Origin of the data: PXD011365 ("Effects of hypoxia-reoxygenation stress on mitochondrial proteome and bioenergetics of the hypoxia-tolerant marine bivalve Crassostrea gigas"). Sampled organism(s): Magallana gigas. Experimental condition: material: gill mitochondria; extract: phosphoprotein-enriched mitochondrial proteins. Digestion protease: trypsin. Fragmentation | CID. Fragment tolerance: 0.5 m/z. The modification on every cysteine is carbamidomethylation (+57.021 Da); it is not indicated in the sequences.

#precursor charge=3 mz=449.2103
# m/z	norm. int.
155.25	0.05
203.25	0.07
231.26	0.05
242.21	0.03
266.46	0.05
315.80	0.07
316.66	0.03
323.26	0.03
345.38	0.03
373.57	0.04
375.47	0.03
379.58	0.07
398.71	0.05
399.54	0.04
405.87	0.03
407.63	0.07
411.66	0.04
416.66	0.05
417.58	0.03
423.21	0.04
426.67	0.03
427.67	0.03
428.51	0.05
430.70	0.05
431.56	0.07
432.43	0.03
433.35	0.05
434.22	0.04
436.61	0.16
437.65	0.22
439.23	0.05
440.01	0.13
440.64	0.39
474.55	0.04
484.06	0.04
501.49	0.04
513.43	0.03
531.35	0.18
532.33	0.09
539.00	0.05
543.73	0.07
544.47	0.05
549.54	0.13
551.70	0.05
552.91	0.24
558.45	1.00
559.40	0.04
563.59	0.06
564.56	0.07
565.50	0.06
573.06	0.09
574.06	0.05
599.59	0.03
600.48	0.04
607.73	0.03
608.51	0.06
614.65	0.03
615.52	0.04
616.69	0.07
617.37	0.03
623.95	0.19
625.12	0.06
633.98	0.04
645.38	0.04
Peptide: VMNEDGHTSSIR [98%]
Modified residues: none
Elemental formula: C53H88N18O21S
Theoretical neutral mass: 1344.6092 Da
Error: -0.1 ppm
Bonds covered: 3 of 11
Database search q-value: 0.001
Residues the ladder does not order: N3-E4, D5-R12
Fragment ions: y8++ at 436.61; y10-H2O++ at 549.54; y10++ at 558.45; y11++ at 623.95